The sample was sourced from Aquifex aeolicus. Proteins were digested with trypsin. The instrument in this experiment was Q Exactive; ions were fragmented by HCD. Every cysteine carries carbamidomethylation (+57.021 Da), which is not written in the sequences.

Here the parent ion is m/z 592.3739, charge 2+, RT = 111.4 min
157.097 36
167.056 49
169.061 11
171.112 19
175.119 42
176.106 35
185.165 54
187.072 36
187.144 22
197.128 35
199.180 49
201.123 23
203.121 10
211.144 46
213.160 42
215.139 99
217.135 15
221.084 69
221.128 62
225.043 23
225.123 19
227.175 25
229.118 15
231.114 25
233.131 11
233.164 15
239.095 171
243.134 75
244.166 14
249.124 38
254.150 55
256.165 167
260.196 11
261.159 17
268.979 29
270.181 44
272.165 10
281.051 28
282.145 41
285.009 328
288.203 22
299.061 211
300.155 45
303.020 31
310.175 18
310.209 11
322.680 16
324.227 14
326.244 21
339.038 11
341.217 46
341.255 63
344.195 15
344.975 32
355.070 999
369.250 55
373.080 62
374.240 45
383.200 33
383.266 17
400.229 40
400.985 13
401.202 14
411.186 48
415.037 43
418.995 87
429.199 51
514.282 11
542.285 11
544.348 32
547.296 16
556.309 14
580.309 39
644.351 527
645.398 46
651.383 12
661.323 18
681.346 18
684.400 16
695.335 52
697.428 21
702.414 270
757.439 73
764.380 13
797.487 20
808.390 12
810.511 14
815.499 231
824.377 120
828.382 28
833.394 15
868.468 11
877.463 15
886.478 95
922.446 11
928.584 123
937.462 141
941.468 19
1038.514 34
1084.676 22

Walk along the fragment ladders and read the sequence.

Precursor m/z 592.3739 at 2+ works out to 1182.733 Da neutral mass.

The y series is read from the C-terminus and starts from water plus a proton (19.018):
y2 260.196: +241.178 = a gap that may be K + L/I (this step gives no order)
y? 374.240: +114.044 = tentatively N, or G + G
y? 544.348: +170.108 = a gap that may be A + V, or G + L/I (this step gives no order)
y? 645.398: +101.050 = T
y? 702.414: +57.016 = G
y? 815.499: +113.085 = L/I
y? 928.584: +113.085 = L/I
y? 1084.676: +156.092 = a gap that may be R, or G + V (this step gives no order)
Subtract the last y ion from the whole peptide (MH+): 99.06 = V

Starting from a proton (1.007), the b series reads from the N-terminus:
b? 157.097: +156.090 = a gap that may be R, or G + V (this step gives no order)
b? 256.165: +99.068 = V
b? 369.250: +113.085 = L/I
b? 697.428: +328.178 = an open gap
b? 810.511: +113.083 = L/I

Across the two ladders, b 157.097 to the complement of y 1084.676: 57.03 = G
Across the two ladders, b 697.428 to the complement of y 544.348: 57.03 = G

The steps fix VGVLLGTGL(114.044 Da)(241.178 Da), where a mass stands for residues that they leave open. L is written for L/I.

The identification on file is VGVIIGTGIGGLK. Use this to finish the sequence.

114.044: GG, 114.043 by calculation
241.178: LK, 241.179 by calculation
Peptide mass: 1182.734 Da (calculated).

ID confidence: 0.99
Marked peaks: 157.097 is b2, 256.165 is b3, 260.196 is y2, 341.255 is a4, 369.250 is b4, 374.240 is y4, 544.348 is y6, 645.398 is y7, 684.400 is y8-18, 697.428 is b8, 702.414 is y8, 797.487 is y9-18, 810.511 is b9, 815.499 is y9, 928.584 is y10, 1084.676 is y12